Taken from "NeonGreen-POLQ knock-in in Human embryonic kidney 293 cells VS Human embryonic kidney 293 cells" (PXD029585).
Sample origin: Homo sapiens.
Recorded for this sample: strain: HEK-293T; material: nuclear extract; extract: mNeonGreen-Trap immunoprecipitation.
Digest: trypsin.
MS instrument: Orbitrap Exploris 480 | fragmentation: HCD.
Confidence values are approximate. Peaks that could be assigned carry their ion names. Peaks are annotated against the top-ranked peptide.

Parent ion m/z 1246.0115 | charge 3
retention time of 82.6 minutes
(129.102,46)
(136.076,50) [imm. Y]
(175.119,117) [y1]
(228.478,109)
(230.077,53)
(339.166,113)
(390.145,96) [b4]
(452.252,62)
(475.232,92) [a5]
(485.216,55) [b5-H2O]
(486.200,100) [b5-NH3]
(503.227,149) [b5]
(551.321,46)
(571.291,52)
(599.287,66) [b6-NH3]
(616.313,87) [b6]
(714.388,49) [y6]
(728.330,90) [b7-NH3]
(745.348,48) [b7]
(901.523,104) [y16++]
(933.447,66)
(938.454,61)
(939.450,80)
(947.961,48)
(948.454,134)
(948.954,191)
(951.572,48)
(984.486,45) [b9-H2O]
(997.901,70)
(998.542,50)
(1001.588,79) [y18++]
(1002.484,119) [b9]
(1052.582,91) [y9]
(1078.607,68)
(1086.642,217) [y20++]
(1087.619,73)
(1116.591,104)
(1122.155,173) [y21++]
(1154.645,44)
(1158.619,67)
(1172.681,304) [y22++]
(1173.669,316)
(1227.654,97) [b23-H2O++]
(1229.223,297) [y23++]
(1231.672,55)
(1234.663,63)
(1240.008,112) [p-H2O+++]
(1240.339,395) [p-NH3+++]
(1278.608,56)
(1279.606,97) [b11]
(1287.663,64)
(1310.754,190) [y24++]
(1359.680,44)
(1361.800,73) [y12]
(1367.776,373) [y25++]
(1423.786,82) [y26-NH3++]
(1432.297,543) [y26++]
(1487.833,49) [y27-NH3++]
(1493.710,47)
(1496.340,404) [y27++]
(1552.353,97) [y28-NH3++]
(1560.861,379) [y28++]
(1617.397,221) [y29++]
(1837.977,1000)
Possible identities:
- SMGNLLEKENYLTAGLTVGQVRPLVPLQPVTQNR 99%
PTMs: none | Molecular formula: C164H275N47O50S | Explained intensity: 63% | Bonds covered: 17 of 33 | Protein's organism: Homo sapiens | Precursor neutral mass: 3735.013 Da | Residues whose order the peaks leave open: S1-N4, G15-L16, T17-V18, G19-R22, P23-V25, P26-Q28, P29-N33